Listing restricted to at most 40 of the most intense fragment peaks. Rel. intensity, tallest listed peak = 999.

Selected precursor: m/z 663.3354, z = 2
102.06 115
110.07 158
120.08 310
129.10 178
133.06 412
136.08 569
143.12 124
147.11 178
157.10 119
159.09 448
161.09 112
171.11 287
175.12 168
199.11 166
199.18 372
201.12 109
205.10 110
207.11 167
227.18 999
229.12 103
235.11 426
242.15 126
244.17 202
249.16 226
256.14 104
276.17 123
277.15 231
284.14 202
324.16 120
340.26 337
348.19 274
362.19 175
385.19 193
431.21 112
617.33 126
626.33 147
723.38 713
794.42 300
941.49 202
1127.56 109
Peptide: TPWFAPPAPEGR
Match confidence: secure
Theoretical neutral mass: 1324.6564 Da
Precursor mass error: -0.1 ppm
Explained intensity: 36%
Bonds covered: 6 of 11
From protein: DZF domain-containing protein (zfr-1, E9RKC7)
Taxon: Caenorhabditis elegans
Annotated peaks: y1 175.12 | y6 626.33 | y7 723.38 | y7^2 362.19 | y8 794.42 | y9 941.49 | y10 1127.56 | b2 199.11 | b3 385.19 | a2 171.11 | internal-PWF 431.21 | immonium E 102.06 | immonium F 120.08 | immonium W 159.09

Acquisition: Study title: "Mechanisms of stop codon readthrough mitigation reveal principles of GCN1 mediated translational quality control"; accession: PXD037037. The study covers Caenorhabditis elegans and Homo sapiens. Cleaved with trypsin. For these measurements the instrument was Q Exactive HF and fragmentation was done by HCD.